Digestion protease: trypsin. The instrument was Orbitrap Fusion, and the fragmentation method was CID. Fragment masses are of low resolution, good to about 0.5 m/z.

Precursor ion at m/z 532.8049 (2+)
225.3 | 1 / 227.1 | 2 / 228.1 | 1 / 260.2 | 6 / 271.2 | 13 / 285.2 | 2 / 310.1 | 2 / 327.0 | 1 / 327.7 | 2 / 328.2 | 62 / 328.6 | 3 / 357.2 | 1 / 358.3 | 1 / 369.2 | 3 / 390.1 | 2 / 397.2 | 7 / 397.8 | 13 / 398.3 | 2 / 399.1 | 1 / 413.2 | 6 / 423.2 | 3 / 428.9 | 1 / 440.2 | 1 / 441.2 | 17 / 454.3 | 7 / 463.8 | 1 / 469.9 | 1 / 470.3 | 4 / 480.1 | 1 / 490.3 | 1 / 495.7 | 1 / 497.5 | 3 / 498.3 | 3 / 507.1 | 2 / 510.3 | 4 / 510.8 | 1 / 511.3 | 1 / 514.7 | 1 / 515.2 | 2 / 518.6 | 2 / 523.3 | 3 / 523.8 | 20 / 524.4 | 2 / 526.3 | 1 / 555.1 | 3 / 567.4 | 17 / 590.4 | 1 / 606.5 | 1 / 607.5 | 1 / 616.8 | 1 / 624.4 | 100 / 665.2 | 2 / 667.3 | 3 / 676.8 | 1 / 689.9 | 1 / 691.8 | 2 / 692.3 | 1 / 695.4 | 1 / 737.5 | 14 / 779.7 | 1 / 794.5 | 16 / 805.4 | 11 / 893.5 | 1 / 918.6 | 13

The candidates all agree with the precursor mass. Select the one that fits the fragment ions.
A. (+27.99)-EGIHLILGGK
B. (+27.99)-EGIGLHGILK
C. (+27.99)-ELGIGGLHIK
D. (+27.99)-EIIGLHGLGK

It's C: (+27.99)-ELGIGGLHIK.

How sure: probable
Assignments: 260.2: y2; 271.2: b2; 328.2: b3; 369.2: y7^2+; 397.2: y3; 397.8: y8^2+; 413.2: a4; 423.2: b4-18; 441.2: b4; 454.3: y9^2+; 470.3: a5; 498.3: b5; 510.3: y4; 523.8: p-18^2+; 567.4: y5; 624.4: y6; 737.5: y7; 794.5: y8; 805.4: b8; 918.6: b9